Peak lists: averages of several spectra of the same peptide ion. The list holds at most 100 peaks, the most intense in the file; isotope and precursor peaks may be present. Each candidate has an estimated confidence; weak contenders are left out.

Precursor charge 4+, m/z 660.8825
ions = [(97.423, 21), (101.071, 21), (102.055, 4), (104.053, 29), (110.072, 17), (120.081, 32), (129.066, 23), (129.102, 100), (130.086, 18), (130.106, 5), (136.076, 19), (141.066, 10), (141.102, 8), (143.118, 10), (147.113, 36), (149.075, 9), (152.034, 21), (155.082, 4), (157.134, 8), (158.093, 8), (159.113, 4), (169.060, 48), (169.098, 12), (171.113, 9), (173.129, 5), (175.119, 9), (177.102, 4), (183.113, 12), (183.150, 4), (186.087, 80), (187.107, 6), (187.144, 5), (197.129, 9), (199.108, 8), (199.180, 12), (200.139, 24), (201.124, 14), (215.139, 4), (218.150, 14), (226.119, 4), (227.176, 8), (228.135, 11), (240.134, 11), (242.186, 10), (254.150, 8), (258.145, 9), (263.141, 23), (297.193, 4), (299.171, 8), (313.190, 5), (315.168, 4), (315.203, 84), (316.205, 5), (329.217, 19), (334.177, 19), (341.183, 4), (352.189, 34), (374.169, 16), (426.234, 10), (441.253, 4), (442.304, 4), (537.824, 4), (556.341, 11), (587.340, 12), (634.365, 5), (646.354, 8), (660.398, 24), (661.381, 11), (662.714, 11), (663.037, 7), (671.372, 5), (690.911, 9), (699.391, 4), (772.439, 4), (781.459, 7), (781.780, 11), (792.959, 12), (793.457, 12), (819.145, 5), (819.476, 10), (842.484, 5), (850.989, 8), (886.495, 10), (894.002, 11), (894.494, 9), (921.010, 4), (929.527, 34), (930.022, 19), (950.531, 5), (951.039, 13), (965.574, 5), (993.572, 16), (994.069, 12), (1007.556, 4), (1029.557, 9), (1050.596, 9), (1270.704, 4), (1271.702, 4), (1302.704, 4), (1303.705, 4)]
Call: GQLSGVIKSSVGFLIVRLDDIQPAK, confident
Modified residues: none | Elemental formula: C119H202N32O35 | Monoisotopic mass: 2639.5010 Da | Share of listed intensity explained: 55% | Organism: Escherichia coli | Stretches of unproven order: G1-Q2, S4-I7, G12-F13, I15-D19, I21-Q22
Peak labels:
Imm-Q: 101.071
Imm-F: 120.081
y1-H2O: 129.102
y1-NH3: 130.086
y1-H2O M+1: 130.106
y1: 147.113
a2: 158.093
b2-NH3: 169.060
b2: 186.087
y2-H2O: 200.139
y2-NH3: 201.124
y2: 218.150
int. LSG-H2O: 240.134
int. LSG: 258.145
y3-H2O: 297.193
b3: 299.171
y3: 315.203
y3 M+1: 316.205
int. IKS: 329.217
y4-NH3: 426.234
y5: 556.341
y11²⁺: 634.365
y18³⁺: 662.714
y6: 671.372
y12²⁺: 690.911
y22³⁺: 781.459
y22³⁺ M+1: 781.780
y14²⁺: 792.959
y14²⁺ M+1: 793.457
y23³⁺: 819.145
y23³⁺ M+1: 819.476
y15²⁺: 842.484
y17-NH3²⁺: 921.010
y17²⁺: 929.527
y17²⁺ M+1: 930.022
y18²⁺: 993.572
y18²⁺ M+1: 994.069

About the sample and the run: The sample was sourced from Escherichia coli. Ions fragmented via HCD.